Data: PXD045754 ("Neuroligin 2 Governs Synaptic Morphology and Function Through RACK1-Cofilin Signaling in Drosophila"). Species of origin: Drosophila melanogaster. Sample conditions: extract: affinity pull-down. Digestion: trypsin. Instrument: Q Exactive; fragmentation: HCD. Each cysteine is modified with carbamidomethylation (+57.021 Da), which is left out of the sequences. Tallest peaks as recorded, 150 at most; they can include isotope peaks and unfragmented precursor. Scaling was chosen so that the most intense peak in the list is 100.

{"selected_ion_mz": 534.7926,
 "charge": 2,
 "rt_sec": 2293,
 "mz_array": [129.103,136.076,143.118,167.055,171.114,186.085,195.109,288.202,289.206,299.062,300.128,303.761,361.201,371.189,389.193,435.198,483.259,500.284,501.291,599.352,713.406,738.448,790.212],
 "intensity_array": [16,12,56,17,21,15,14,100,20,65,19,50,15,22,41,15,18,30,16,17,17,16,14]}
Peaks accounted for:
288.202	y2
500.284	y4
599.352	y5
713.406	y6
171.114	b2
483.259	y4-NH3
143.118	a2
289.206	y2 13C
501.291	y4 13C
Candidate: GIANNVPDLR
Confidence: near certain, 99%
Also possible: none
PTMs: none
Theoretical neutral mass: 1067.5724 Da
Precursor error: -1.6 ppm
Share of listed intensity explained: 47%
Bond coverage: 5 of 9
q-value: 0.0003
Organism: Drosophila melanogaster
Observed mass: 1067.571 Da
Stretches of unproven order: G1-I2, A3-N4, P7-D8, L9-R10